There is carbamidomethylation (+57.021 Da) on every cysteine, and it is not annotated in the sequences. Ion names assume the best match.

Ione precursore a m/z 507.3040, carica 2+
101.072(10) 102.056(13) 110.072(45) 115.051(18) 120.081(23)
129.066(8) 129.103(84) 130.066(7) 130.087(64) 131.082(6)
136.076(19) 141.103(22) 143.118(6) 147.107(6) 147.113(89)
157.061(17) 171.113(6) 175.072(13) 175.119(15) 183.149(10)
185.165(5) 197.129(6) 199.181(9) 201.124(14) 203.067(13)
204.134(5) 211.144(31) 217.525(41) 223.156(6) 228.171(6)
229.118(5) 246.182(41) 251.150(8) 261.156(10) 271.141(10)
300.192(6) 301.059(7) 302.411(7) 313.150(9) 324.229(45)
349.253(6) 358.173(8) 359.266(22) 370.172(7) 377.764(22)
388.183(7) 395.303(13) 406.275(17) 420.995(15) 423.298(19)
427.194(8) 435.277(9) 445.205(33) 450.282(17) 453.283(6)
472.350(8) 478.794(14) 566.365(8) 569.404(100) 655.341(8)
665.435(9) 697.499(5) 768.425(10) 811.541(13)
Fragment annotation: 129.103 (y(1)-H2O), 130.087 (y(1)-NH3), 147.113 (y(1)), 175.072 (a(2)), 203.067 (b(2)), 228.171 (y(2)-H2O), 246.182 (y(2)), 324.229 (internal-PLL), 359.266 (y(3)), 406.275 (y(6)++), 423.298 (internal-PLLV), 427.194 (b(3)-H2O), 445.205 (b(3)), 453.283 (internal-K(gg)PL), 472.350 (y(4)), 566.365 (internal-K(gg)PLL), 569.404 (y(5)), 655.341 (b(5)), 768.425 (b(6)), 811.541 (y(6))
Candidates:
* SDK(gg)PLLVK	0.99
Formula: C45H80N12O14
Error: +1.7 ppm
Explained intensity: 53%
Backbone bonds with an ion: 6 of 7
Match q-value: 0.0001
Protein: Nucleolar protein 10 (NOL10, Q9BSC4)
Protein positions: 260-267
Residues the ladder does not order: S1-D2

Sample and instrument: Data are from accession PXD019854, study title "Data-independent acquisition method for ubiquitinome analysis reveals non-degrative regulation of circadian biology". The sample derives from Homo sapiens. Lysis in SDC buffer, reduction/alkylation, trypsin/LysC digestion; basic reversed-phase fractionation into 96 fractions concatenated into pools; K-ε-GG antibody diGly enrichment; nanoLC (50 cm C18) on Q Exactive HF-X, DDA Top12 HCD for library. Sample conditions: strain: U2OS; material: cells; treatment: MG132 (proteasome inhibitor); dose: 10 µM; time: 4 h; medium: DMEM with 10% fetal bovine serum; extract: diGly (K-ε-GG) antibody enrichment; fraction: pool P1. Protease used: trypsin. The fragmentation method was HCD.